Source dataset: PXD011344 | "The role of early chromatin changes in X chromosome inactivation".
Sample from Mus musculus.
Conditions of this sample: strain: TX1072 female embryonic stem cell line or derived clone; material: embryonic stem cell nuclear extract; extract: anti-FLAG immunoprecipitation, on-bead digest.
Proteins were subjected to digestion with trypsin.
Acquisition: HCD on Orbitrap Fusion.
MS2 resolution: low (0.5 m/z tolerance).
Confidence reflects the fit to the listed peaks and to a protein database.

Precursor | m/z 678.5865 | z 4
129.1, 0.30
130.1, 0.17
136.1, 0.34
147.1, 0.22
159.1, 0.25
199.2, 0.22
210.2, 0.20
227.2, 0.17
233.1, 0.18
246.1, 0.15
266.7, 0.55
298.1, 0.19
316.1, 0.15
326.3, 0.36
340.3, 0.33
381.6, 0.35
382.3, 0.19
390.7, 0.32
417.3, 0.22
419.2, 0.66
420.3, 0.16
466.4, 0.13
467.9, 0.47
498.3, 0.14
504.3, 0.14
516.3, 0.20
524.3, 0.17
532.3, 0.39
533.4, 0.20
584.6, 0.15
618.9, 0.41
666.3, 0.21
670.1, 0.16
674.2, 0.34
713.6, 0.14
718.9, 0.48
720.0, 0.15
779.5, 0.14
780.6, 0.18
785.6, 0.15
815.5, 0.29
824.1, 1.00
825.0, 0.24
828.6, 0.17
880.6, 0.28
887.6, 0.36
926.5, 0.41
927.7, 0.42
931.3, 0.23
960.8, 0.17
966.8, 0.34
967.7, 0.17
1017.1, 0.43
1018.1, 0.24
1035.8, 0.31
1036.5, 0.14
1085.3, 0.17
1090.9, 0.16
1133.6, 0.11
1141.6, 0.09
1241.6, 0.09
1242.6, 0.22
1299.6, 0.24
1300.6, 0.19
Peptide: HSGHLFTATIPLHGTSDSWYQEVK
Estimated confidence: almost certain
Modifications: none
Elemental formula: C123H179N33O37
Cleavages seen: 14 of 23
From protein: Tight junction protein ZO-3 (Tjp3, Q9QXY1)
Location: 727-750
Protein's organism: Mus musculus
Neutral mass: 2710.317 Da
Identified fragments: y1 +K = 147.1 | y2 +V = 246.1 | y5 +YQE = 666.3 | y9 = 1141.6 | y10 +T = 1242.6 | y11 +G = 1299.6 | y12²⁺ +H = 718.9 | y14²⁺ +PL = 824.1 | y15²⁺ +I = 880.6 | y16²⁺ +T = 931.3 | y17²⁺ +A = 966.8 | y18²⁺ +T = 1017.1 | y19²⁺ +F = 1090.9 | b4 = 419.2 | b4²⁺ = 210.2 | b5 +L = 532.3 | b5²⁺ = 266.7 | b6²⁺ +F = 340.3 | b7²⁺ +T = 390.7 | y1-H2O = 129.1 | y8-H2O = 1036.5 | a5 = 504.3 | precursor-H2O⁴⁺ = 674.2 | immonium Y = 136.1 | immonium W = 159.1 | b4+i = 420.3 | y11+i = 1300.6